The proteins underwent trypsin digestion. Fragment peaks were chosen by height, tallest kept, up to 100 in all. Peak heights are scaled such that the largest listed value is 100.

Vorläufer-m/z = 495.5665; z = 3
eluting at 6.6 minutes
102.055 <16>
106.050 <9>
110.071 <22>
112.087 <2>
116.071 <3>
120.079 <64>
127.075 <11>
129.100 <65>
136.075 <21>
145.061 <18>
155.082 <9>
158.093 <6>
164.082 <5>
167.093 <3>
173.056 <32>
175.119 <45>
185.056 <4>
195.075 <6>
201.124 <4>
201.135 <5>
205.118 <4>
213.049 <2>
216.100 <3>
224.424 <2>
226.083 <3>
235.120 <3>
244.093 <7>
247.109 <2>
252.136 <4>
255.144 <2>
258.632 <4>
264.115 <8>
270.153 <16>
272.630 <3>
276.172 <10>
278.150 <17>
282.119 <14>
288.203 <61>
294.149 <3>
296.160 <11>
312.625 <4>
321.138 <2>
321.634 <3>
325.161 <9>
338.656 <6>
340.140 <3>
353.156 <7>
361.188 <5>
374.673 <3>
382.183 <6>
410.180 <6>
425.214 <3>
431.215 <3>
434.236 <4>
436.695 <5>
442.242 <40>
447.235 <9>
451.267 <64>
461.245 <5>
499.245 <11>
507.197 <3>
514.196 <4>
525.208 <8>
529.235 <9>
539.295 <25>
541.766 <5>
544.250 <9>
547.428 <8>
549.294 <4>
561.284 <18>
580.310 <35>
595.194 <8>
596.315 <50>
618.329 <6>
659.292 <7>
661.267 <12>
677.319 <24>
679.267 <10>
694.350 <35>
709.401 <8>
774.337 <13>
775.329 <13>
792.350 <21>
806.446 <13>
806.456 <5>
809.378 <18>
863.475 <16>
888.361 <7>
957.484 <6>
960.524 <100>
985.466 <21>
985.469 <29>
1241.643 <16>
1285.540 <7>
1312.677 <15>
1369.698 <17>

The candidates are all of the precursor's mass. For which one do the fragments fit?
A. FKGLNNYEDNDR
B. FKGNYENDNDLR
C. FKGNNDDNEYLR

(C)
Matched b and y fragment ions: 2 for A, 4 for B and 10 for C.

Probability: 0.90
Ions assigned:
* 102.055 = E immonium
* 112.087 = R-NH3 immonium
* 120.079 = F immonium
* 136.075 = Y immonium
* 158.093 = y1-NH3+
* 175.119 = y1+
* 272.630 = b5-NH3++
* 276.172 = b2+
* 288.203 = y2+
* 338.656 = b6++
* 434.236 = y3-NH3+
* 447.235 = b4+
* 451.267 = y3+
* 544.250 = b5-NH3+
* 561.284 = b5+
* 580.310 = y4+
* 677.319 = y5-NH3+
* 694.350 = y5+
* 792.350 = y6-NH3+
* 809.378 = y6+